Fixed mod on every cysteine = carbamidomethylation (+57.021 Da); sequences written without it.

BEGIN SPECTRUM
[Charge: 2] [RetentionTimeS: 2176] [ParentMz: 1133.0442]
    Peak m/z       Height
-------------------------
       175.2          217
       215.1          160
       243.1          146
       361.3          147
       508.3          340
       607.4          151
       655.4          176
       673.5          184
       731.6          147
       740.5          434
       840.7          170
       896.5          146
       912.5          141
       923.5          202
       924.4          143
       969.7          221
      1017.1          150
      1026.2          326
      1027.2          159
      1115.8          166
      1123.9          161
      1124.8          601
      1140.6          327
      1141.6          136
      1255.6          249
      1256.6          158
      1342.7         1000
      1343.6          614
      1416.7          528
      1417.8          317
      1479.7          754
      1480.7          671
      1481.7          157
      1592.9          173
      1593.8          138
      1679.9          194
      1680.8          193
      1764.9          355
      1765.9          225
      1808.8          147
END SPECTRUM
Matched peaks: 175.2 [y1+], 215.1 [b2+], 361.3 [y3+], 508.3 [y4+], 607.4 [y5+], 655.4 [b6-H2O+], 673.5 [b6+], 740.5 [y13++], 840.7 [y15++], 912.5 [y8+], 923.5 [b8+], 924.4 [b8+ M+1], 969.7 [y17++], 1017.1 [y18-H2O++], 1026.2 [y18++], 1123.9 [p-H2O++], 1140.6 [y10+], 1141.6 [y10+ M+1], 1255.6 [y11+], 1256.6 [y11+ M+1], 1342.7 [y12+], 1343.6 [y12+ M+1], 1479.7 [y13+], 1480.7 [y13+ M+1], 1592.9 [y14+], 1593.8 [y14+ M+1], 1679.9 [y15+], 1680.8 [y15+ M+1], 1808.8 [y16+]
Best match: TILEESLHSDNNSFAVFADR
Chance of being right: 0.99
Molecular formula: C98H149N27O35; Theoretical neutral mass: 2264.0709 Da; Mass error: +1.3 ppm; Explained intensity: 73%; Bond coverage: 14 of 19; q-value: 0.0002; Neutral mass: 2264.074 Da

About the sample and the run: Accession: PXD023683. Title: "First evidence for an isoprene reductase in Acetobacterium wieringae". Experimental condition: organism: enrichment culture (Acetobacterium wieringae and Comamonas sp.); material: cells; medium: H2/bicarbonate minimal medium; treatment: isoprene; time: 10 days. Protease used: trypsin. For these measurements the instrument was Orbitrap Fusion Lumos and fragmentation was done by HCD. Fragment m/z values are accurate only to about 0.5.